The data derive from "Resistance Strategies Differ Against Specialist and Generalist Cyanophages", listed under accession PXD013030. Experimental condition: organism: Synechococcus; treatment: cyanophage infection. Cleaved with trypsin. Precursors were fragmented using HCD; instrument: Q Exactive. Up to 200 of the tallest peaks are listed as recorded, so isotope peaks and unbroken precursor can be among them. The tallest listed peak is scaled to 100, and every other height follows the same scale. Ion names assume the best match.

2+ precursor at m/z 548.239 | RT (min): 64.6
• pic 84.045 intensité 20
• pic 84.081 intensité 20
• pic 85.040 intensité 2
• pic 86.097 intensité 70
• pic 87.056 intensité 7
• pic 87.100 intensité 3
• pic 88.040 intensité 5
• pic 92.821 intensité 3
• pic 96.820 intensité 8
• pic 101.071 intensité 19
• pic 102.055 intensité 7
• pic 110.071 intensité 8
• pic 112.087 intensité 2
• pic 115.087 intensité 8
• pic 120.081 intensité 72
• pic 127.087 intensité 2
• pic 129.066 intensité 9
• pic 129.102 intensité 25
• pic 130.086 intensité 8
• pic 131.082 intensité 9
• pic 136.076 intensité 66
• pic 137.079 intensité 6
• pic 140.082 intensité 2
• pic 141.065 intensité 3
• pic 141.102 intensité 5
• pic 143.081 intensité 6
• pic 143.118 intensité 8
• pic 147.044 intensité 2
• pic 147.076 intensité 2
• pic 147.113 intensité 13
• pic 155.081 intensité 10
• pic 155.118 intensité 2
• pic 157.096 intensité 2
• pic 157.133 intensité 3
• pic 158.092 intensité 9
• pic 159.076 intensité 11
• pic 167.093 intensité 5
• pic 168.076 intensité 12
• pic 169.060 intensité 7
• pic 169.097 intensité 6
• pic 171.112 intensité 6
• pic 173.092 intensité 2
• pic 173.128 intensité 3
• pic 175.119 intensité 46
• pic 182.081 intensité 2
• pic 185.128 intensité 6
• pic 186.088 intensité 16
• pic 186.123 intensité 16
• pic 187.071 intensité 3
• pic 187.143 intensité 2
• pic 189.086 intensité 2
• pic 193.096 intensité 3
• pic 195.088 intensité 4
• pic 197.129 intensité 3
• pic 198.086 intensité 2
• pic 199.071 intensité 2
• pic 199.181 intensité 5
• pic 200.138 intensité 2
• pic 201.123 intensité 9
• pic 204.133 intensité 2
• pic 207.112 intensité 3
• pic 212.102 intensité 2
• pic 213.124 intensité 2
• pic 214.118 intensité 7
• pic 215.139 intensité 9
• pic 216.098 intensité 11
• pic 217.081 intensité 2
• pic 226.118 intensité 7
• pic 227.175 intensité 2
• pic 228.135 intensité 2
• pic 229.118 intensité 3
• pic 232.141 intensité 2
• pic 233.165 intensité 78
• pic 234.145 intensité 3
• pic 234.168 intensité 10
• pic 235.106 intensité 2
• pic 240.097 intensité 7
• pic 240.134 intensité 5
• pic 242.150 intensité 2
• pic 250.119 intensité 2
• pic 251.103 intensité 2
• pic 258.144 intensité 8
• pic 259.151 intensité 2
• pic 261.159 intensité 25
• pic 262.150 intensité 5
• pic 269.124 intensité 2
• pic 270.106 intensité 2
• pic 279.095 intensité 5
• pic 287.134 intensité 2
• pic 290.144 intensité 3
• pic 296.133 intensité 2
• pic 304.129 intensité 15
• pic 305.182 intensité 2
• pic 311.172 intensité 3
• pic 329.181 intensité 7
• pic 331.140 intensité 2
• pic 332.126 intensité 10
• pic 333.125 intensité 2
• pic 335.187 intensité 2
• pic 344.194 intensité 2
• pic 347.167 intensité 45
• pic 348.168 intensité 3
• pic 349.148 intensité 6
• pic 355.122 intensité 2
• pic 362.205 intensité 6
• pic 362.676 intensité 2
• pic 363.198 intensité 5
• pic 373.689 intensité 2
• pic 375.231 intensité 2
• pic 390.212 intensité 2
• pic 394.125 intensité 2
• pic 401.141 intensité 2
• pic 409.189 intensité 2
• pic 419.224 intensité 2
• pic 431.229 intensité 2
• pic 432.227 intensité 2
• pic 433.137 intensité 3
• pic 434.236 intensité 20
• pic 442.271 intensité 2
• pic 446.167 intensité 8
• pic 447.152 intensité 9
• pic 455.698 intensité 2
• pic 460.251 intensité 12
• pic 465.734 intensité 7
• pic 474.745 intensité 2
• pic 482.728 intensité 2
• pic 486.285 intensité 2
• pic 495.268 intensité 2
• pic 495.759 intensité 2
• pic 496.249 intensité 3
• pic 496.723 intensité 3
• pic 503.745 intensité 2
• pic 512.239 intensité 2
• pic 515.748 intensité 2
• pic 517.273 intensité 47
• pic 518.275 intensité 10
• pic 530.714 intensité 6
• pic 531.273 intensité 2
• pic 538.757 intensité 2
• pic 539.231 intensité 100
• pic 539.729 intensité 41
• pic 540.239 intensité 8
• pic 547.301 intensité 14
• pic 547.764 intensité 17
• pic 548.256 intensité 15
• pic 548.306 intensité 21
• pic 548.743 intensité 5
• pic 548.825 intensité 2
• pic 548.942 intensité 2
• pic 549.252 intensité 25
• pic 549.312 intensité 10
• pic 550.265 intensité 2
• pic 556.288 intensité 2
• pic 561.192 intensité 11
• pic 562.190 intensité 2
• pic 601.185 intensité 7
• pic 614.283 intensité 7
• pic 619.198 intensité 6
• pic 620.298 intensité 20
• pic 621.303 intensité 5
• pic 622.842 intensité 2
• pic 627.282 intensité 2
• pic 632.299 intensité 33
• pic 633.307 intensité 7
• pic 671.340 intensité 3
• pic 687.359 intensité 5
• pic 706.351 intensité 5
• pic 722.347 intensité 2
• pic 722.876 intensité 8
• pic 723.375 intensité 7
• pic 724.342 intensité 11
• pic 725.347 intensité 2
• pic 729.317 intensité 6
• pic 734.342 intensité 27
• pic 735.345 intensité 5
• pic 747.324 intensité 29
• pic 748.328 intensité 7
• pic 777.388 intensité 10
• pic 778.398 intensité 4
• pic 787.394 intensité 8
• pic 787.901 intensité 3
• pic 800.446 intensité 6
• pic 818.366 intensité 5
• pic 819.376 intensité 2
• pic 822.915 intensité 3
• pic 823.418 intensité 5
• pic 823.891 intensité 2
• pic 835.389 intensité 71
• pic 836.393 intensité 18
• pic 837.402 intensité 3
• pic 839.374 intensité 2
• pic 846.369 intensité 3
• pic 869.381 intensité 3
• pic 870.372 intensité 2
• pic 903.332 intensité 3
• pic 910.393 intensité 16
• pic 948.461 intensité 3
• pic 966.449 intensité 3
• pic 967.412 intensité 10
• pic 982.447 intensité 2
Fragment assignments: p-H2O++ = 539.231; Imm-L/I = 86.097; Imm-Y = 136.076; y5 = 517.273; y1 = 175.119; y3 = 347.167; p-H2O++ isotope = 539.729; y6 = 632.299; y7 = 747.324; Imm-Q-NH3 = 84.045; a1 = 101.071; b2 = 186.088; y8 = 910.393; b2-H2O = 168.076; y4 = 460.251; b5-H2O = 561.192; b3-NH3 = 332.126; y5 isotope = 518.275; y9 = 967.412; a2 = 158.092; b4-NH3 = 447.152; internal GL-CO = 143.118; b4-H2O = 446.167; y6 isotope = 633.307; b2-NH3 = 169.060; y7 isotope = 748.328; y6-H2O = 614.283; b6-NH3 = 619.198; Imm-Y isotope = 137.079; y7-H2O = 729.317; internal GL = 171.112; b3 = 349.148; internal YD = 279.095; Imm-D = 88.040; y3 isotope = 348.168; y2 = 290.144; Imm-L/I isotope = 87.100; internal YD-CO = 251.103; internal YDD = 394.125; b3-H2O = 331.140; internal GLG = 228.135; Imm-R-NH3 = 112.087; y8++ = 455.698
Peptide call: QGYDDGLGDR (0.99)
Molecular formula: C44H66N14O19
Calculated mass: 1094.4629 Da
Bond coverage: 9 of 9
Precursor neutral mass: 1094.463 Da
Probably mixed in: FLTNADATSR, charge 2, m/z 548.27; its peaks: b2 = 261.159; y2 = 262.150; b3 = 362.205; y3 = 363.198; y4 = 434.236; y6 = 620.298; y7 = 734.342; y8 = 835.389